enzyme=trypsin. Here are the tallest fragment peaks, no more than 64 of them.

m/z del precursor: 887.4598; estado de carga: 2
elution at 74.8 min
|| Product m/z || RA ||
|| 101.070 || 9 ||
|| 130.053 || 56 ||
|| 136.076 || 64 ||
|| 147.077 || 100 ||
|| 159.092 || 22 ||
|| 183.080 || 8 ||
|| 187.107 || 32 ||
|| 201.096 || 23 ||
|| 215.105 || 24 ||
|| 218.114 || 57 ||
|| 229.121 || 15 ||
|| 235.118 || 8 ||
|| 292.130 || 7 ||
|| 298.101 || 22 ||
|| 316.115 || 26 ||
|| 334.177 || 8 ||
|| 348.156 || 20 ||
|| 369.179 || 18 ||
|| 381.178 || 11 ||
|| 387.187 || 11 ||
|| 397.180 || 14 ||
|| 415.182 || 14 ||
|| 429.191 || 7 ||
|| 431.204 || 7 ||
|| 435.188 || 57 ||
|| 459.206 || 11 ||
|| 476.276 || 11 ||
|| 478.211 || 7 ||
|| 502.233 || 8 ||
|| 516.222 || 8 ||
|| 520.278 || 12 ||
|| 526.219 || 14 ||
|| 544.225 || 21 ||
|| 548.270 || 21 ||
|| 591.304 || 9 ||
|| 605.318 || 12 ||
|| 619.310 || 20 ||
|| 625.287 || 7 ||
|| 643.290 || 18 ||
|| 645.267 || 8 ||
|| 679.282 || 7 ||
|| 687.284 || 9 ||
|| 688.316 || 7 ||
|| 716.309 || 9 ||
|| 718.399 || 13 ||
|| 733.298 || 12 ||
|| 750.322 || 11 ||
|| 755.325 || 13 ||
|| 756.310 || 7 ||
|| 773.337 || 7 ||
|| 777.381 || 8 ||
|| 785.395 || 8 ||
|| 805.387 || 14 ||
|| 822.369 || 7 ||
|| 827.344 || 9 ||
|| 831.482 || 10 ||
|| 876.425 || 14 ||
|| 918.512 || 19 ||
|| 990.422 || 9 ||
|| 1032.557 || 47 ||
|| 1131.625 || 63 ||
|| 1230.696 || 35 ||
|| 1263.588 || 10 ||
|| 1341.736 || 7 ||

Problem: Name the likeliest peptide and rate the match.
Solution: EADVEVVNSLLEEVTK
Match probability: 0.99

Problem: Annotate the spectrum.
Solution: 476.28 [y4]; 605.32 [y5]; 718.40 [y6]; 831.48 [y7]; 918.51 [y8]; 1032.56 [y9]; 1131.63 [y10]; 1230.70 [y11]; 316.12 [b3]; 415.18 [b4]; 544.23 [b5]; 643.29 [b6]; 1341.74 [y12-H2O]; 183.08 [b2-H2O]; 298.10 [b3-H2O]; 526.22 [b5-H2O]; 625.29 [b6-H2O]; 387.19 [a4]; 459.21 [EEVT internal]

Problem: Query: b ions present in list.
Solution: b3, b4, b5 and b6.

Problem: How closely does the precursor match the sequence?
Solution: Calc. m/z 887.4595, error +0.4 ppm.

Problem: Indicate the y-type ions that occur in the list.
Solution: y4, y5, y6, y7, y8, y9, y10 and y11.

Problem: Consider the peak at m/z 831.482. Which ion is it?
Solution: Identity of m/z 831.482: y7 - the last 7 residues (LLEEVTK), charge 1+.